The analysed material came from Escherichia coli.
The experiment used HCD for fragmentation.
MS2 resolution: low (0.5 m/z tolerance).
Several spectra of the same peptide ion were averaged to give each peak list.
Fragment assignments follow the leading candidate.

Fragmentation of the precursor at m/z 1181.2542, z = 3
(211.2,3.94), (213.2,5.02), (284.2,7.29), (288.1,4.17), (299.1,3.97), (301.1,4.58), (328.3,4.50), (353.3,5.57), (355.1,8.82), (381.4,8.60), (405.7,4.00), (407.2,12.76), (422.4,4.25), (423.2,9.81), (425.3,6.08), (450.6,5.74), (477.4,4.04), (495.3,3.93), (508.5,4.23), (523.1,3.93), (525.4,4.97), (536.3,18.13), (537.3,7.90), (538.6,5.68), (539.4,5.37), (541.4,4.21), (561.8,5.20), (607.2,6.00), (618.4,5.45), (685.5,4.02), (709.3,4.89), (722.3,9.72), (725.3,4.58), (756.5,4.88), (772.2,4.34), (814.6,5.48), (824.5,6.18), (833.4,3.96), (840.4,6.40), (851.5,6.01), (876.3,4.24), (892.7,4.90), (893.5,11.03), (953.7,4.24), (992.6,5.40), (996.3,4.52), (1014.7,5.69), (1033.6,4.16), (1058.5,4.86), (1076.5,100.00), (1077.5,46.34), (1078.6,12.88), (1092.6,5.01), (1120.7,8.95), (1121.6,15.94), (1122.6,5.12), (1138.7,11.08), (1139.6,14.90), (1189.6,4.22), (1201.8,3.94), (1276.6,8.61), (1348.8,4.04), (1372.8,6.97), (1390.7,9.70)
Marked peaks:
- y2-18, 288.1
- y3, 407.2
- b4-17, 423.2
- y4, 536.3
- y4 iso1, 537.3
- y6, 722.3
- b7, 725.3
- y7-18, 833.4
- b8, 840.4
- y7, 851.5
- y9-18, 1058.5
- y9, 1076.5
- y9 iso1, 1077.5
- b11-18, 1120.7
- b11-17, 1121.6
- b11-17 iso1, 1122.6
- b11, 1138.7
- y10, 1189.6
- y11, 1276.6
- b13, 1348.8
- y12, 1390.7
Call: QPVDIATDLNAPILGLYGGQDNSIPQESVETMR
Confidence: very likely
PTMs: none | Molecular formula: C152H245N41O54S | Source protein: Putative carboxymethylenebutenolidase (ysgA, P56262) | Protein positions: 184-216